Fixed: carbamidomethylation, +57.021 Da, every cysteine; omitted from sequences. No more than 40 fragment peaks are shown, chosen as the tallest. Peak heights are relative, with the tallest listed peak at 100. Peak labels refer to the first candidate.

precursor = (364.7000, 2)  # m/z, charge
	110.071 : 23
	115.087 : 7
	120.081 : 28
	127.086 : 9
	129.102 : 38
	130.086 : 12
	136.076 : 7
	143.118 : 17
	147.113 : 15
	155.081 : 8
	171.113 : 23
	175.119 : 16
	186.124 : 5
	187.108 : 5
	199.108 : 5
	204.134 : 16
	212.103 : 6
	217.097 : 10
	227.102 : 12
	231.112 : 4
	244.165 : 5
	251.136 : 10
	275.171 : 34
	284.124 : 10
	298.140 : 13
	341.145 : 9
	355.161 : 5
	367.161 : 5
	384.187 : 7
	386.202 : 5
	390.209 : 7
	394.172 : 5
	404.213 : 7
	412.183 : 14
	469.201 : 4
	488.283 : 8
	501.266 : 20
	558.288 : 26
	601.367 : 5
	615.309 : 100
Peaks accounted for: 147.11 y1 +K | 204.13 y2 +G | 275.17 y3 +A | 404.21 y4 +E | 501.27 y5 +P | 251.14 y5++ | 558.29 y6 +G | 615.31 y7 +G | 171.11 b2 +LG | 129.10 y1-H2O | 130.09 y1-NH3 | 186.12 y2-H2O | 187.11 y2-NH3 | 386.20 y4-H2O | 143.12 a2 | 127.09 GP-CO internal | 155.08 GP internal | 199.11 PE-CO internal | 212.10 GGP internal | 227.10 PE internal | 284.12 GPE internal | 298.14 PEA internal | 341.15 GGPE internal | 355.16 GPEA internal
Sequences that fit:
- LGGPEAGK [firm]
Modifications: none; Elemental formula: C31H53N9O11; Calculated monoisotopic mass: 727.3865 Da; Share of listed intensity explained: 72%; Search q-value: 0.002; Protein match: Heat shock protein beta-1 (HSPB1, Q3T149); Position in protein: 187-194; Organism: Bos taurus; Measured neutral mass: 727.385 Da; Cleavage: one end was not made by the enzyme; Residues whose order the peaks leave open: none

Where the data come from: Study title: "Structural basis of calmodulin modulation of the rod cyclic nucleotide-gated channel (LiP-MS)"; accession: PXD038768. Organism(s): Bos taurus. enzyme=trypsin. MS instrument: Orbitrap Exploris 480 | fragmentation: HCD.